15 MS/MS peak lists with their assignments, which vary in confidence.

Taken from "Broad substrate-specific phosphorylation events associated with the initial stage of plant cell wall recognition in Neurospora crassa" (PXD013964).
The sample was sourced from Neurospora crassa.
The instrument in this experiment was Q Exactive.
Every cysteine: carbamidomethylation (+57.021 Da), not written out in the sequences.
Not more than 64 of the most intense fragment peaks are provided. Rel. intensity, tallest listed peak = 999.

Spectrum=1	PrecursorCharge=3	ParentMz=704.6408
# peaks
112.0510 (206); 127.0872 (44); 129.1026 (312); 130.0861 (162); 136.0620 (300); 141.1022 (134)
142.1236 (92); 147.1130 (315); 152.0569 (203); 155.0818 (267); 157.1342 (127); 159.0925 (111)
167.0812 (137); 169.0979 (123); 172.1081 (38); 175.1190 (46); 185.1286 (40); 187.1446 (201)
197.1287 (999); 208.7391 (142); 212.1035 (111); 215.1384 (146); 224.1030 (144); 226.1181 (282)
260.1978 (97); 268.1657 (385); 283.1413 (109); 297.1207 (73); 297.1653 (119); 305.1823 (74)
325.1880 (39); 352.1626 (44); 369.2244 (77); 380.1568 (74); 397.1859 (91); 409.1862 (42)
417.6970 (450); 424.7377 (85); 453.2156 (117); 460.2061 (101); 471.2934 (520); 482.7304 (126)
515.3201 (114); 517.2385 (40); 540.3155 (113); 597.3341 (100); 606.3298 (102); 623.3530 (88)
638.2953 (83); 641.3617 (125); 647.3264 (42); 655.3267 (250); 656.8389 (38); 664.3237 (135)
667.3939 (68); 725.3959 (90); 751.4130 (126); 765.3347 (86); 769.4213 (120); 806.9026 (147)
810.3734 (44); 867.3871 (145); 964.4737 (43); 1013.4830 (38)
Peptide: LTAPGAGNGGGGAS(ph)PGATS(ph)PNLK (confidence 90%)
Mass error: -3.8 ppm
Annotation:
y1: 147.1130
y2: 260.1978
y4: 471.2934
y5: 638.2953
y7: 810.3734
y8: 867.3871
y9: 964.4737
y9^2: 482.7304
b2: 215.1384
y1-H2O: 129.1026
y1-NH3: 130.0861
y5-H3PO4: 540.3155
y6-H3PO4: 641.3617
y7-NH3^2: 397.1859
y8-H3PO4: 769.4213
y10-H3PO4^2: 517.2385
b2-H2O: 197.1287
b3-H2O: 268.1657
b8-H2O: 664.3237
a2: 187.1446
internal-PG-CO: 127.0872
internal-AP-CO: 141.1022
internal-PG: 155.0818
internal-AP: 169.0979
internal-PN: 212.1035
internal-APG: 226.1181
internal-PGAG: 283.1413
internal-PNL: 325.1880

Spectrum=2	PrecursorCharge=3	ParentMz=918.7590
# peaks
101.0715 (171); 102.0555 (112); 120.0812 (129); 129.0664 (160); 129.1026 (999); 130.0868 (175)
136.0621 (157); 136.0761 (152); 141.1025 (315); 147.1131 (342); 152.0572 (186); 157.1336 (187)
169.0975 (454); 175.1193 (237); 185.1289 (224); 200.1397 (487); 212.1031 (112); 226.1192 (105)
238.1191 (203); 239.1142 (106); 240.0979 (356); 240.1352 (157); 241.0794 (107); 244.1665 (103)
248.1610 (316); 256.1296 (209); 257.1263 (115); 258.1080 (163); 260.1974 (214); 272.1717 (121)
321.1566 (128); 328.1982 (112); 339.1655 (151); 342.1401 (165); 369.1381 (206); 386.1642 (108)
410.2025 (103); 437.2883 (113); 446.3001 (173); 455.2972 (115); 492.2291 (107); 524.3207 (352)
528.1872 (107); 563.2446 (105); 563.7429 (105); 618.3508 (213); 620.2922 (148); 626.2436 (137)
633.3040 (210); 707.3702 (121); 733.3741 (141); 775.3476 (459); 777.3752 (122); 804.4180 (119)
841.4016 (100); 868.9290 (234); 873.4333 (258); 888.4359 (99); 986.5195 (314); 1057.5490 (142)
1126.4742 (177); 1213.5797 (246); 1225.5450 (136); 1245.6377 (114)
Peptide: no peptide assigned

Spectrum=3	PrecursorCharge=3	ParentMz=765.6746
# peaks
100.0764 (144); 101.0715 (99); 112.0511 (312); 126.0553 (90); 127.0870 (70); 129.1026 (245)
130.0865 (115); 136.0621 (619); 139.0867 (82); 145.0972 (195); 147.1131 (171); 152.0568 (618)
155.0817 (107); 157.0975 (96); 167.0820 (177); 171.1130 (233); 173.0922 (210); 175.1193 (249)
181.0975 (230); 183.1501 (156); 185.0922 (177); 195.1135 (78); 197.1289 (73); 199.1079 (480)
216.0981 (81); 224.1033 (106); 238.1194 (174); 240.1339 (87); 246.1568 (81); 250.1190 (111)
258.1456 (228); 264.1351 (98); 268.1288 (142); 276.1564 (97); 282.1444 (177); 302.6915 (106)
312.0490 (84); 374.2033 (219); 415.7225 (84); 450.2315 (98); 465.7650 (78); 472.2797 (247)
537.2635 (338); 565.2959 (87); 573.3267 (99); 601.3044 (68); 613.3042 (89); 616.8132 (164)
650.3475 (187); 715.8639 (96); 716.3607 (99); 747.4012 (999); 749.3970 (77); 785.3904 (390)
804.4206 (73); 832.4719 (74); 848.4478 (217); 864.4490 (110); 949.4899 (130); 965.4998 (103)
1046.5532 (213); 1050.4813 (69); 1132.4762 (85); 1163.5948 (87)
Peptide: unassigned

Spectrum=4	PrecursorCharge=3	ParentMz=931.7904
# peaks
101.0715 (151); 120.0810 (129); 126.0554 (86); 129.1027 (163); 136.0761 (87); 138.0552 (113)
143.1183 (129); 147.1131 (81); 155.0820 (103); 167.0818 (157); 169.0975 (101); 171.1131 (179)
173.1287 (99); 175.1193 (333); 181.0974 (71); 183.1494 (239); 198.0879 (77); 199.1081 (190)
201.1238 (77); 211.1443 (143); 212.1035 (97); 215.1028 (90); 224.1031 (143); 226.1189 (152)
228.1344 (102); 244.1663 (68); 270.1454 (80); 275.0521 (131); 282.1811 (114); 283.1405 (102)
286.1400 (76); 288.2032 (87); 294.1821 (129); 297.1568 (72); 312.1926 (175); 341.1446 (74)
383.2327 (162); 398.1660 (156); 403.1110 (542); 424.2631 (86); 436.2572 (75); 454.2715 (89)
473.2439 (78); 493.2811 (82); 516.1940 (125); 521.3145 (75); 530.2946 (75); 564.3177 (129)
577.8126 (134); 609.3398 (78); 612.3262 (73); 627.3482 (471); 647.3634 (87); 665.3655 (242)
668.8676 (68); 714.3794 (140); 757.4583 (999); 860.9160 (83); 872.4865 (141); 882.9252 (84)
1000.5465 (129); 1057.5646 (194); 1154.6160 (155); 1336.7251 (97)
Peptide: unidentified

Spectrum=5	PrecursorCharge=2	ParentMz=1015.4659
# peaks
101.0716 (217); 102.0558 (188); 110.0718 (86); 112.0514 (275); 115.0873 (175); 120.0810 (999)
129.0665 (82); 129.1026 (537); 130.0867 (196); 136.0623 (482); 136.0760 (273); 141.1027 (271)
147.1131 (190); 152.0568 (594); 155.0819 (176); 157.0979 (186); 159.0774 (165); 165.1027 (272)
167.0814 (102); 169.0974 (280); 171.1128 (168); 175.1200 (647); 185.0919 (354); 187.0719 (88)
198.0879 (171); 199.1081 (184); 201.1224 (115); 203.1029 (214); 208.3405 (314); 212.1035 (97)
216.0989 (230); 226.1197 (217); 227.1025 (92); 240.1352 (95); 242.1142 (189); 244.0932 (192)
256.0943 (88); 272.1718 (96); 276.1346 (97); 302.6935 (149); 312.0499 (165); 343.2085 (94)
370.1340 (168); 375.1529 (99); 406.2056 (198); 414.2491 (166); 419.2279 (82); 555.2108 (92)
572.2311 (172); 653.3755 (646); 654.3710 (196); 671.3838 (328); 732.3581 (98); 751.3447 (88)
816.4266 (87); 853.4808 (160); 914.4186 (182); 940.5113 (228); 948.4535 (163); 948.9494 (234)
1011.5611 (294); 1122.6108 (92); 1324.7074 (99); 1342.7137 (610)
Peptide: unidentified

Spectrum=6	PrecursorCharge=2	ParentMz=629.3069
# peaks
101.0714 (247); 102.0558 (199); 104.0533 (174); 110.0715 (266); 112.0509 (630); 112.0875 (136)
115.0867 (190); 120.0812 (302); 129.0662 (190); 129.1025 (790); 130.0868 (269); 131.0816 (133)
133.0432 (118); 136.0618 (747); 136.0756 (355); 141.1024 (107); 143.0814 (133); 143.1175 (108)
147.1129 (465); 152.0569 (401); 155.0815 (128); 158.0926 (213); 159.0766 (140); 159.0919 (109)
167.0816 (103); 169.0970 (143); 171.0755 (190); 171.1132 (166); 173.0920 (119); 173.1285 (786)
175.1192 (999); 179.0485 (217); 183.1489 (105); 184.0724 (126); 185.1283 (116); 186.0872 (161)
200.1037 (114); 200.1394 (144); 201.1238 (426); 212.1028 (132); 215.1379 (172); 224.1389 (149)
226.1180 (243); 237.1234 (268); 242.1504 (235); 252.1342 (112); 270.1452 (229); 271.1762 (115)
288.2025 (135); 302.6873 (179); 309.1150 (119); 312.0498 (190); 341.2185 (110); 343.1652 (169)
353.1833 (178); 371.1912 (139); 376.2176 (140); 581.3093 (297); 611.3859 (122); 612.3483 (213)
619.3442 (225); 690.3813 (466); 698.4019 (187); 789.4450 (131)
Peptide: SLS(ph)TVATAASAAK (confidence 75%); or SLST(ph)VATAASAAK (confidence 10%); or S(ph)LSTVATAASAAK (confidence 10%)
Annotation for the first candidate:
y1: 147.1129
y4: 376.2176
y7: 619.3442
y8: 690.3813
y9: 789.4450
b2: 201.1238
y1-H2O: 129.1025
y1-NH3: 130.0868
y2-H2O: 200.1394
y3-H2O: 271.1762
b3-H3PO4: 270.1452
b4-H3PO4: 371.1912
a2: 173.1285

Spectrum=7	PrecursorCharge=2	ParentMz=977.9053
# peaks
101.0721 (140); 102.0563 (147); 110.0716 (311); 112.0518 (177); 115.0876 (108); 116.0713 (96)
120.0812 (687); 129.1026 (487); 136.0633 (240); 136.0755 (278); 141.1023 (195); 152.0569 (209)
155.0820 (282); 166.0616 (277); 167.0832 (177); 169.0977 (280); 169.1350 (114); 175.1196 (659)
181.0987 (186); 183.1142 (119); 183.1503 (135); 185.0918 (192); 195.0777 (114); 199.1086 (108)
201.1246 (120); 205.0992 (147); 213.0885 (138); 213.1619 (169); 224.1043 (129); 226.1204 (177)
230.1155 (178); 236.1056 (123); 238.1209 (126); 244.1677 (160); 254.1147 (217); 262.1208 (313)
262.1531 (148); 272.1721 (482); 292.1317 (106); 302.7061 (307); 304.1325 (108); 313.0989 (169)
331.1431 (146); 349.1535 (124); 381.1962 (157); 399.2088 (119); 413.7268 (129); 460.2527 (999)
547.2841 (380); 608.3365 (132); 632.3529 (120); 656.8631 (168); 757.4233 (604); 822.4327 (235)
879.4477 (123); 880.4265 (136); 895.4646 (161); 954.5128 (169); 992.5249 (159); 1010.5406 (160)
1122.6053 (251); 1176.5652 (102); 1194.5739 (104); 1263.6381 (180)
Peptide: unassigned

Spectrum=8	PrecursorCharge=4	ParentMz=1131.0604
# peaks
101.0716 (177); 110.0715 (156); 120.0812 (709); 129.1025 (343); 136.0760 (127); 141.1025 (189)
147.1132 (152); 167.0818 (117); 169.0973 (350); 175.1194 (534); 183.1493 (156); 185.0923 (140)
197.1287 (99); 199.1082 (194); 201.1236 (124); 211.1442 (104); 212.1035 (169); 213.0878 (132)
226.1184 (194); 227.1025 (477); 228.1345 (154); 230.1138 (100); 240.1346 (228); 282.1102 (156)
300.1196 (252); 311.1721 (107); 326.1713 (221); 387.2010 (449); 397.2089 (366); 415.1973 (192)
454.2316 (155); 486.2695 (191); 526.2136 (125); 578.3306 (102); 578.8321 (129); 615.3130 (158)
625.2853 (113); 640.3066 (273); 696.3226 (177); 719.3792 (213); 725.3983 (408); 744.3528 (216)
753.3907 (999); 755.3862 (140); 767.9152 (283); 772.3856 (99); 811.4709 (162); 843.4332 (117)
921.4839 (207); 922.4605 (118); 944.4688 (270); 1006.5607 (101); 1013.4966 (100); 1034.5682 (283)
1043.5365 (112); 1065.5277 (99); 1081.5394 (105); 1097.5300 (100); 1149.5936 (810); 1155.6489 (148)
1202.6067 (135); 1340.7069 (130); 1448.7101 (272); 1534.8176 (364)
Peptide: unassigned

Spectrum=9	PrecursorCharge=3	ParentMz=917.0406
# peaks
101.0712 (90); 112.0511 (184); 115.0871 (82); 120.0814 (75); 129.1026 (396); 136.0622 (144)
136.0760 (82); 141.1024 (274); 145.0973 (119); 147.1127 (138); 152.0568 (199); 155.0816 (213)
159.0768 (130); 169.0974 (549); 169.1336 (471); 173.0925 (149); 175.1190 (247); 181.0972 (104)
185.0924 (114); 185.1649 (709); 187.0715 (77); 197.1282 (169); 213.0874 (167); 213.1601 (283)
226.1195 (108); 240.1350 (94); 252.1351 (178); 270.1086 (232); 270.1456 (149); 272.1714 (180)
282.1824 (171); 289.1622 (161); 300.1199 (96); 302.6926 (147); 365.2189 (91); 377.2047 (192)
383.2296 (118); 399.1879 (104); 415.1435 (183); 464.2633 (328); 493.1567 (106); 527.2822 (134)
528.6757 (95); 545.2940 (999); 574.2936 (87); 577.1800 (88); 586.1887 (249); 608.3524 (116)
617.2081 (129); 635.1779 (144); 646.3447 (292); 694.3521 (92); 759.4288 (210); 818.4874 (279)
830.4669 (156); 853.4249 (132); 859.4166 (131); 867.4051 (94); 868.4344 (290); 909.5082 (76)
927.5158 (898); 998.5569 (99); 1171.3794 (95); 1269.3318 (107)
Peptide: no confident match

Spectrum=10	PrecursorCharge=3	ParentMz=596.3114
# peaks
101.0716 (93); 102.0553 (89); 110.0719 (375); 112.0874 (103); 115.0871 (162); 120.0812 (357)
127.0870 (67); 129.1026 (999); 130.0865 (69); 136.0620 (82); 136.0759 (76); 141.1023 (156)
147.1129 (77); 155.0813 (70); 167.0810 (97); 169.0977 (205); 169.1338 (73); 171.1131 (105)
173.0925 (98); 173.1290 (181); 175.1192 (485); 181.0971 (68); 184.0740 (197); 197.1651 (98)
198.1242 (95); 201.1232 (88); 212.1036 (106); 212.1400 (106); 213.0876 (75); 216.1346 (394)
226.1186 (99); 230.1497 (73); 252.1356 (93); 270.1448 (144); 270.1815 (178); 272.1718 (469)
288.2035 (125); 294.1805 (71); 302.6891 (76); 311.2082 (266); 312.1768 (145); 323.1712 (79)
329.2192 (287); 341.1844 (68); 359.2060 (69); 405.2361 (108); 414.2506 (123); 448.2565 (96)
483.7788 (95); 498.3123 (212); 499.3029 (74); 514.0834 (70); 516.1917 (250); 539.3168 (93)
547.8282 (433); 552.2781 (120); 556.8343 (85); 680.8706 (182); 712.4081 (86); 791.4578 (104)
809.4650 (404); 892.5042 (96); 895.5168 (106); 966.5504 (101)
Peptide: SKLPATAQT(ph)PPKQSPR (confidence 95%)
Mass error: -0.8 ppm
Annotation:
y1: 175.1192
y2: 272.1718
y3: 359.2060
y6: 712.4081
y7: 809.4650
y7^2: 405.2361
b2: 216.1346
b3: 329.2192
y7-H2O: 791.4578
y8-H3PO4: 892.5042
y13-H3PO4^2: 680.8706
b2-H2O: 198.1242
b3-H2O: 311.2082
internal-PAT-H2O: 252.1356
internal-PAT: 270.1448
internal-PATA: 341.1844
Q immonium: 101.0716
R-NH3 immonium: 112.0874

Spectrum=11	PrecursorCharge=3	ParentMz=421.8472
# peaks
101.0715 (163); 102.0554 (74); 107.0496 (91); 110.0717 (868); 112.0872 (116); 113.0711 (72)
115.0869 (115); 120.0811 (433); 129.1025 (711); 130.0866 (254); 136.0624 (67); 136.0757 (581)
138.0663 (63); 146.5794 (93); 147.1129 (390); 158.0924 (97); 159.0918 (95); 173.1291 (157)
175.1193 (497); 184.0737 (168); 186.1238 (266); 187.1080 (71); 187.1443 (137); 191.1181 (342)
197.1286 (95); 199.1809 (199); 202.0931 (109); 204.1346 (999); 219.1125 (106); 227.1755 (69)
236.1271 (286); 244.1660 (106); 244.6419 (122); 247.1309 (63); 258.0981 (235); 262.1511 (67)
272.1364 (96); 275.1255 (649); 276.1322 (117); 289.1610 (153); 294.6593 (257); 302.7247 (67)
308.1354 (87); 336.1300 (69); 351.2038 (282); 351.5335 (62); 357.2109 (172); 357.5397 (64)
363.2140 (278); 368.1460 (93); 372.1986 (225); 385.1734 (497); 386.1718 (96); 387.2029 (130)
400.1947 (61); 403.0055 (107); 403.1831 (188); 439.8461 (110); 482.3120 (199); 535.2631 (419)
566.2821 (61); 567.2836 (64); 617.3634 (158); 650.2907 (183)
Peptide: HHQLDYT(ph)NR (confidence 99%)
Mass error: +0.3 ppm
Annotation:
y1: 175.1193
y2: 289.1610
b2: 275.1255
b2^2: 138.0663
b3: 403.1831
b3^2: 202.0931
y1-NH3: 158.0924
y2-NH3: 272.1364
y3-H3PO4: 372.1986
y4-H3PO4: 535.2631
y5-H3PO4: 650.2907
b3-H2O: 385.1734
a2: 247.1309
Q immonium: 101.0715
H immonium: 110.0717
R-NH3 immonium: 112.0872
Y immonium: 136.0757
b2+i: 276.1322
b3-H2O+i: 386.1718

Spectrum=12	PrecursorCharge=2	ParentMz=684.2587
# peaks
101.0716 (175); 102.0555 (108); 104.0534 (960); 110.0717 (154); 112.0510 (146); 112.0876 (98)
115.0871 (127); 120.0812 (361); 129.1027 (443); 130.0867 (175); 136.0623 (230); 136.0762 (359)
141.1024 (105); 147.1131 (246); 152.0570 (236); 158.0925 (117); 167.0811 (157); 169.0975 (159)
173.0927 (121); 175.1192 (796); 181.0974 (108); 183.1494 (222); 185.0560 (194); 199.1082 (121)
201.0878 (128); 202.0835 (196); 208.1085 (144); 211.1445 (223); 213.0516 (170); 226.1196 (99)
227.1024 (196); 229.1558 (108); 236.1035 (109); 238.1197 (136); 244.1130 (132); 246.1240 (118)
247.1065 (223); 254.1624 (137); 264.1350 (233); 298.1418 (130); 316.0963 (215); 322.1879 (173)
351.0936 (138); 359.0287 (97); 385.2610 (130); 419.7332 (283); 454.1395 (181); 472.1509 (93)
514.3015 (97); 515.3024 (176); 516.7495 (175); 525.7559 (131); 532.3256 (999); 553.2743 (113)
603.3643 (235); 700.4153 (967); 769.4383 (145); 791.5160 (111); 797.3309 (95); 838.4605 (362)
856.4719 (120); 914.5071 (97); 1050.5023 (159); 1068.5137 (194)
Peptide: MS(ph)DSS(ph)PAPLFR (confidence 90%)
Mass error: -0.1 ppm
Annotation:
y1: 175.1192
y2: 322.1879
y4: 532.3256
y5: 603.3643
y6: 700.4153
y1-NH3: 158.0925
y4-NH3: 515.3024
y7-H3PO4: 769.4383
y8-H3PO4: 856.4719
b3-H3PO4: 316.0963
M immonium: 104.0534
R-NH3 immonium: 112.0876
F immonium: 120.0812

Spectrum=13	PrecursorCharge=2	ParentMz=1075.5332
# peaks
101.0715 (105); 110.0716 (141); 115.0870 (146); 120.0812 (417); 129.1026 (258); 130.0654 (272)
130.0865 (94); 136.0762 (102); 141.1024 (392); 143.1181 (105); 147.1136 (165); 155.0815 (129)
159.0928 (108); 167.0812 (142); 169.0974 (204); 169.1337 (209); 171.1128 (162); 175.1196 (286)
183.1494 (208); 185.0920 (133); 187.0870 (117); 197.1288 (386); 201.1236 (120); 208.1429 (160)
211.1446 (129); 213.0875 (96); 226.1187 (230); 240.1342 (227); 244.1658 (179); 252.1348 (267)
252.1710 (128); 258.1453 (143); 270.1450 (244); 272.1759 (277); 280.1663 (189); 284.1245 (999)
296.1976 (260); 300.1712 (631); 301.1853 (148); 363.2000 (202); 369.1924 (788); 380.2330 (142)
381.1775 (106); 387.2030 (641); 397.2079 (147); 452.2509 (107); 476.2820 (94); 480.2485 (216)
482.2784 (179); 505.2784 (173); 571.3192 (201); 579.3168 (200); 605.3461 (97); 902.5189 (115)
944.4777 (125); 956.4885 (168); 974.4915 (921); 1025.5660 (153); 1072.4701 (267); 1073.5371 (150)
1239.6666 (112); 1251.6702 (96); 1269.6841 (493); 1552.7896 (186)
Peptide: unassigned

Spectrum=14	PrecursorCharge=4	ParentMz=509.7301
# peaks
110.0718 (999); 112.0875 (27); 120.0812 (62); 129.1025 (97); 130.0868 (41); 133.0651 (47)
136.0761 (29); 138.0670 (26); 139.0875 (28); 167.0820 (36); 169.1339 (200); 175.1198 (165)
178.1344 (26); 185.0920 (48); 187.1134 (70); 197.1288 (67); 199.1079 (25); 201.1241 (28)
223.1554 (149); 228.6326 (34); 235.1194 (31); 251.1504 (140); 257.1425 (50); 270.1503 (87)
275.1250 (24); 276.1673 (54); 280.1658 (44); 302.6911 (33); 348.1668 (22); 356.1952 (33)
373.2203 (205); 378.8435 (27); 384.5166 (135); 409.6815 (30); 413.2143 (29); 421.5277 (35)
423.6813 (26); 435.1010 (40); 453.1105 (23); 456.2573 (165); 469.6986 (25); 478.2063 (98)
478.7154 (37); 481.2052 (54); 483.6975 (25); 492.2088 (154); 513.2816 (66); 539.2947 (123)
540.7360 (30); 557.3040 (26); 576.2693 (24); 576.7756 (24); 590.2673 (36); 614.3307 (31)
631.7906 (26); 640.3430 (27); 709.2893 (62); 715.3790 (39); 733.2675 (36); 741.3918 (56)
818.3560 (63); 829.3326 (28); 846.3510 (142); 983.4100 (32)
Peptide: HLDDNNHHPVTTTT(ph)PTR (confidence 95%)
Mass error: +0.2 ppm
Annotation:
y1: 175.1198
y2: 276.1673
y3: 373.2203
y3^2: 187.1134
b2: 251.1504
b4: 481.2052
b6: 709.2893
b7: 846.3510
b7^2: 423.6813
b8: 983.4100
b8^2: 492.2088
b9^2: 540.7360
b10^2: 590.2673
y3-NH3: 356.1952
y4-H3PO4: 456.2573
y4-H3PO4^2: 228.6326
y5-H3PO4: 557.3040
b3-H2O: 348.1668
b7-NH3: 829.3326
b8-NH3^2: 483.6975
b11-H2O^2: 631.7906
a2: 223.1554
a7: 818.3560
internal-PV-CO: 169.1339
internal-PV: 197.1288
internal-PT: 199.1079
internal-VT: 201.1241
internal-HP: 235.1194
internal-HH: 275.1250
H immonium: 110.0718
R-NH3 immonium: 112.0875

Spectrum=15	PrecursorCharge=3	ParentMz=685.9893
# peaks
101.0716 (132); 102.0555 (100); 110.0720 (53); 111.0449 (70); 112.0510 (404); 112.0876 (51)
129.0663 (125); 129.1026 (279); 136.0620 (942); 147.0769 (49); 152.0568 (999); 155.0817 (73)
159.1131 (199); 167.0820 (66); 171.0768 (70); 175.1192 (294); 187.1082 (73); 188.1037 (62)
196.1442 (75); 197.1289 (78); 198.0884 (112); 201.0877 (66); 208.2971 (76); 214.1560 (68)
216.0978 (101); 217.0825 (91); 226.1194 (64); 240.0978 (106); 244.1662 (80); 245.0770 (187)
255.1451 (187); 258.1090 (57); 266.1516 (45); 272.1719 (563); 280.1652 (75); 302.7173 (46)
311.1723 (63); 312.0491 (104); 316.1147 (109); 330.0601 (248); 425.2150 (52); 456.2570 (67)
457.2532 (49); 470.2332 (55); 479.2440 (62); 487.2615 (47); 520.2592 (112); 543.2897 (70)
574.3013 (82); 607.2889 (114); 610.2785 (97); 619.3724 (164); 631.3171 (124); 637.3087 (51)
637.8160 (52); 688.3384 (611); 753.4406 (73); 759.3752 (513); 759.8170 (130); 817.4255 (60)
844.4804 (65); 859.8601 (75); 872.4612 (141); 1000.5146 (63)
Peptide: no reliable match